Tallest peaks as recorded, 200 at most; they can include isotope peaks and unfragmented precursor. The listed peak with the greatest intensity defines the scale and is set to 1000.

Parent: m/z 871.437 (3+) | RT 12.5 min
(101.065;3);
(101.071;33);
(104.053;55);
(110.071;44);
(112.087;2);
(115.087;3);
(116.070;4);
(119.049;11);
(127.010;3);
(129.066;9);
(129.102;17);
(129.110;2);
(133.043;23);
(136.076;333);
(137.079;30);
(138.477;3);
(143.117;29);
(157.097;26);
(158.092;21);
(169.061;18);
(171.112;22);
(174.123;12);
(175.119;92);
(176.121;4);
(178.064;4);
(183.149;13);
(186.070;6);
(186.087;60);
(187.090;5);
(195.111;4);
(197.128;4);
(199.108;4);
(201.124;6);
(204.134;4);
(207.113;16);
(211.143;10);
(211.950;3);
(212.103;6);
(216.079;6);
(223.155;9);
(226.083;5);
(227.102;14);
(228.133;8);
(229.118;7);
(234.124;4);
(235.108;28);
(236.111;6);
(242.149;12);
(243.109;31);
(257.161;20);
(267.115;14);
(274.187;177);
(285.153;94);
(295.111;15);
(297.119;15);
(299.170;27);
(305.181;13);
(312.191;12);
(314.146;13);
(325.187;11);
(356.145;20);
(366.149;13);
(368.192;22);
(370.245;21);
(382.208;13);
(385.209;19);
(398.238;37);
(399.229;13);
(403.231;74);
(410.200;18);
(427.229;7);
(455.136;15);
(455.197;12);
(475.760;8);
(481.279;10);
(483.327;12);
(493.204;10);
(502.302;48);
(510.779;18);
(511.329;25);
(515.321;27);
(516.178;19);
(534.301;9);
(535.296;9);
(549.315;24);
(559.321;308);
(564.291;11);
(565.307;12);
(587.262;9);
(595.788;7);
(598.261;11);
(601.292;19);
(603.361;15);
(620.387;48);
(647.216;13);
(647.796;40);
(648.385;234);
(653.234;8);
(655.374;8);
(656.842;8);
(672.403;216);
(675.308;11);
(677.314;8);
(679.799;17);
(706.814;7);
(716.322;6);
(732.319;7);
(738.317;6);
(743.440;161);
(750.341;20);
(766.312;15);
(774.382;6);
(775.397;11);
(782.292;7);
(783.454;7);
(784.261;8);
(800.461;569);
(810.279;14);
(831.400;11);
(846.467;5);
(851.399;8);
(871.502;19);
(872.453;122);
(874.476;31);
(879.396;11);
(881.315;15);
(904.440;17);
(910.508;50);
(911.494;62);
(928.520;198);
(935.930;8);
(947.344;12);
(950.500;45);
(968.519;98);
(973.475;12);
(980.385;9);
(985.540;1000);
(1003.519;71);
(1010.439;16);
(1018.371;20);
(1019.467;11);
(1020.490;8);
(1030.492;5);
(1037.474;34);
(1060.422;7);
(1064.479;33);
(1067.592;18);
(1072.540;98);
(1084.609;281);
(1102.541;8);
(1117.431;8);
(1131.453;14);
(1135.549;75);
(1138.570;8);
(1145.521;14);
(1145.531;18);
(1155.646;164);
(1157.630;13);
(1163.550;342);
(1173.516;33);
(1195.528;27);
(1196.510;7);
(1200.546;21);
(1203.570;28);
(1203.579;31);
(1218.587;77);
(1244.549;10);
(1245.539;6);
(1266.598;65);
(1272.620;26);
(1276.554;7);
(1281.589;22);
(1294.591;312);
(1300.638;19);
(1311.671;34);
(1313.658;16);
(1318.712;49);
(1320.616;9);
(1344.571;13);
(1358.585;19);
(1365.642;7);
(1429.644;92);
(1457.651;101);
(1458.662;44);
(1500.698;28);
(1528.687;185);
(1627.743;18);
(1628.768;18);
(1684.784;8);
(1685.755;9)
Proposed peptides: {"VGQILHPEEC[+57.0215]MYAVGQGALGVEVR": "99%"}
Modifications: carbamidomethylation on C10
Molecular formula: C113H182N32O35S2
Calculated monoisotopic mass: 2611.2887 Da
Matched intensity: 78%
Bonds covered: 20 of 23
Precursor neutral mass: 2611.289 Da
Interpreted peaks: y1 175.119, y2 274.187, y3 403.231, y4 502.302, y5 559.321, y6 672.403, y7 743.440, y8 800.461, y9 928.520, y10 985.540, y11 1084.609, y12 1155.646, y13 1318.712, b2 157.097, b3 285.153, b4 398.238, b6 648.385, b8 874.476, b9 1003.519, b10 1163.550, b11 1294.591, b11²⁺ 647.796, b12 1457.651, b13 1528.687, b15 1684.784, y1-NH3 158.092, y6-NH3 655.374, y9-H2O 910.508, y9-NH3 911.494, y10-NH3 968.519, y11-NH3 1067.592, b10-H2O 1145.531, a2 129.102, a3 257.161, a4 370.245, a6 620.387, a10 1135.549, a11 1266.598, a13 1500.698, internal-GA 129.066, internal-AV-CO 143.117, internal-AV 171.112, internal-GQ 186.087, internal-PE-CO 199.108, internal-VE-CO 201.124, internal-YA-CO 207.113, internal-PE 227.102, internal-AVG 228.133, internal-VE 229.118, internal-YA 235.108, internal-QI 242.149, internal-GQG 243.109, internal-MY-CO 267.115, internal-MY 295.111, internal-GQI 299.170, internal-GQGA 314.146, internal-PEE 356.145, internal-MYA 366.149, internal-GVEV 385.209, internal-HPEE 493.204, internal-PEEC[+57.0215] 516.178, internal-PEEC[+57.0215]M 647.216, internal-PEEC[+57.0215]MY 810.279, imm(Q) 101.071, imm(M) 104.053, imm(H) 110.071, imm(R-NH3) 112.087, imm(C(cam)) 133.043, imm(Y) 136.076, imm(Y) isotope 137.079, y1 isotope 176.121, internal-GQ isotope 187.090, internal-YA isotope 236.111, b12 isotope 1458.662

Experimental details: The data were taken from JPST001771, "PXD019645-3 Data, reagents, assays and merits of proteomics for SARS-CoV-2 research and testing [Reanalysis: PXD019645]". Experimental condition: material: cells. The enzyme used for digestion was trypsin. MS used: Orbitrap Fusion Lumos.